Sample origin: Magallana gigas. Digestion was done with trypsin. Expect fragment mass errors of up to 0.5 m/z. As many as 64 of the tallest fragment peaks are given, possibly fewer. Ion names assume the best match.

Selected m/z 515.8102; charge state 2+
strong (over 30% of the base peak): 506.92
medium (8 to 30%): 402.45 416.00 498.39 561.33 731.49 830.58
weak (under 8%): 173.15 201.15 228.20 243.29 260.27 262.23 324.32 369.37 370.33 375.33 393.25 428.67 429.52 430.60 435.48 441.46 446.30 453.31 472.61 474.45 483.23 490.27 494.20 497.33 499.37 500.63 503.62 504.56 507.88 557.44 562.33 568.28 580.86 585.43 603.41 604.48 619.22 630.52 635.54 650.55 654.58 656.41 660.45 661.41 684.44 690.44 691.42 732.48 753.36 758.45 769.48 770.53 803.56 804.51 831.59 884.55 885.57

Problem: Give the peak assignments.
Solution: 173.15 -> a2, 201.15 -> b2, 262.23 -> y2, 375.33 -> y3, 416.00 -> y7++, 474.45 -> y4, 506.92 -> parent-H2O++, 557.44 -> b5, 585.43 -> y5-H2O, 603.41 -> y5, 604.48 -> y5 M+1, 656.41 -> b6, 731.49 -> y6, 732.48 -> y6 M+1, 769.48 -> b7, 770.53 -> b7 M+1, 830.58 -> y7, 831.59 -> y7 M+1, 884.55 -> b8, 885.57 -> b8 M+1

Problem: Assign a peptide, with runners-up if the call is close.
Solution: SIVKEVLDK (99%)

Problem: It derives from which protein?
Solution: Tetraspanin (A0A8W8NIE7), residues 117 to 125.

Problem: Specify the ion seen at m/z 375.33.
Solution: m/z 375.33 represents y3, namely the last 3 residues (LDK), charge 1+.

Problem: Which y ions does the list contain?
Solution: y2, y3, y4, y5, y6 and y7.